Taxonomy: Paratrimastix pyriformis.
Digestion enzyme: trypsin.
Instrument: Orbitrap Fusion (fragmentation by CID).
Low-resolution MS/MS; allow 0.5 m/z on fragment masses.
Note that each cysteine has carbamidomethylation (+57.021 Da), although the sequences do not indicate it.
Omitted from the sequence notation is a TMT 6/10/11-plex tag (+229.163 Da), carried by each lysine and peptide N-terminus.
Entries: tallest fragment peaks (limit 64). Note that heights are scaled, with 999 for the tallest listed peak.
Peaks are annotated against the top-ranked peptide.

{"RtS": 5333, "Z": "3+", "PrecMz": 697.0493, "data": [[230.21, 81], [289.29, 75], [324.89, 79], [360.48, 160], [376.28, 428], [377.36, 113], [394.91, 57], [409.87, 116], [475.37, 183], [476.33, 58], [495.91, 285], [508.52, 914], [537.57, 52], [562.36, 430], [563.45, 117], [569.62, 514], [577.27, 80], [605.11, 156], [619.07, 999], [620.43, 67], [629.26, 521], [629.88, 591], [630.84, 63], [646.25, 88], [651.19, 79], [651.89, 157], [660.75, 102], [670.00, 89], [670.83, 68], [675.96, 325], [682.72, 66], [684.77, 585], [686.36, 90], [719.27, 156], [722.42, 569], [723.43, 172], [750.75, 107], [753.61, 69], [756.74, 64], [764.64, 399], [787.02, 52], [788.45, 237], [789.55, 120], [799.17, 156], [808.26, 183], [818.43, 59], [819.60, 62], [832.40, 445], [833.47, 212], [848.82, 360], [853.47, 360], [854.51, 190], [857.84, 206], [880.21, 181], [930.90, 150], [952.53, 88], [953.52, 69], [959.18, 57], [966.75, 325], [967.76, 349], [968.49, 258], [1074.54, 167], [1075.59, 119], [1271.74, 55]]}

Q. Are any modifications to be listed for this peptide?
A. Negative.

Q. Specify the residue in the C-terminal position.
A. It is lysine (K).

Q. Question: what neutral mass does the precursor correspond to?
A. 2088.126 Da = 3 × (m/z − 1.00728).

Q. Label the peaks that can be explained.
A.
m/z 376.28: y1+ +K
m/z 475.37: y2+ +V
m/z 562.36: y3+ +S
m/z 788.45: y5+ +PE
m/z 394.91: y5++
m/z 508.52: y7++ +AR
m/z 629.26: y9++ +LE
m/z 722.42: y11++ +AD
m/z 787.02: y12++ +E
m/z 880.21: y13++ +W
m/z 646.25: b3+ +TWE
m/z 832.40: b5+ +AD
m/z 1074.54: b7+ +LE
m/z 651.19: b9++ +AR
m/z 764.64: b11++ +PE
m/z 808.26: b12++ +S
m/z 857.84: b13++ +V
m/z 620.43: y9-H2O++
m/z 377.36: y1+ 13C
m/z 476.33: y2+ 13C
m/z 563.45: y3+ 13C
m/z 789.55: y5+ 13C
m/z 833.47: b5+ 13C
m/z 1075.59: b7+ 13C

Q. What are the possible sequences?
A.
- TWEADLEARPESVK (prob. 0.99)

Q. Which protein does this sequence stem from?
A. Pre-mRNA-splicing factor 18 (PAPYR_2996, A0ABQ8UR24), residues 358 to 371.

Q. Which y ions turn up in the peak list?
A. y1, y2, y3, y5, y7, y9, y11, y12 and y13.